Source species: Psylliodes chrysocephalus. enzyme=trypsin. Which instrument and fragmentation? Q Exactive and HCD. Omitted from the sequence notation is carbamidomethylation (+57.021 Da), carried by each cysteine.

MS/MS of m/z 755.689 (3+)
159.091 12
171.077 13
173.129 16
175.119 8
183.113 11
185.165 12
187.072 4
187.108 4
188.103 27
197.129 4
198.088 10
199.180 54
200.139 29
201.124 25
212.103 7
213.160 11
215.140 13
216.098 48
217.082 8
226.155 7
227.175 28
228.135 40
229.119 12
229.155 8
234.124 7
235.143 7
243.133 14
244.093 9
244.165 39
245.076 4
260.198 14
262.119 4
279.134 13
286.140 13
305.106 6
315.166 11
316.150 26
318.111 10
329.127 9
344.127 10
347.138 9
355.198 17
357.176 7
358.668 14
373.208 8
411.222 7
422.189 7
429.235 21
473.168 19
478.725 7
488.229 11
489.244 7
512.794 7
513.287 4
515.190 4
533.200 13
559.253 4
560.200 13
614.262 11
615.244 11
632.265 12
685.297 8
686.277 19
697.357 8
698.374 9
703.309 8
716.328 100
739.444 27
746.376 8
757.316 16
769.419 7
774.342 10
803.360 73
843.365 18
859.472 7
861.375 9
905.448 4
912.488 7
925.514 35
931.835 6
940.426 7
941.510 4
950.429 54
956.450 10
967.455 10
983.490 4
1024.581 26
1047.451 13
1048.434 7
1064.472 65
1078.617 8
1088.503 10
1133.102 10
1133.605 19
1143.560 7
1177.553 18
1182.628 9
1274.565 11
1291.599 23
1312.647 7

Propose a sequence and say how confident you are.
1. NTMGEVAASINLNFSPMDEPK | confident, 99%

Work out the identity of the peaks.
173.129 [SI-CO internal] | 183.113 [SI-H2O internal] | 187.072 [GE internal] | 187.108 [y3^2] | 188.103 [a2] | 198.088 [b2-H2O] | 200.139 [IN-CO internal] | 201.124 [SI internal] | 216.098 [b2] | 217.082 [DE-CO internal] | 226.155 [y2-H2O] | 228.135 [IN internal] | 229.119 [EV internal] | 234.124 [NF-CO internal] | 244.165 [y2] | 245.076 [DE internal] | 262.119 [NF internal] | 286.140 [GEV internal] | 315.166 [SIN internal] | 318.111 [MGE internal] | 329.127 [b3-H2O] | 344.127 [PMD internal] | 347.138 [b3] | 355.198 [y3-H2O] | 357.176 [GEVA internal] | 358.668 [y6^2] | 373.208 [y3] | 473.168 [PMDE internal] | 489.244 [NLNF internal] | 515.190 [b5-H2O] | 533.200 [b5] | 614.262 [b6-H2O] | 615.244 [b6-NH3] | 632.265 [b6] | 685.297 [b7-H2O] | 686.277 [b7-NH3] | 703.309 [b7] | 716.328 [y6] | 757.316 [b8-NH3] | 774.342 [b8] | 803.360 [y7] | 843.365 [b9-H2O] | 861.375 [b9] | 950.429 [y8] | 956.450 [b10-H2O] | 1047.451 [y9-NH3] | 1064.472 [y9] | 1088.503 [b11] | 1177.553 [y10] | 1274.565 [y11-NH3] | 1291.599 [y11]

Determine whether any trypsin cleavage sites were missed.
None present.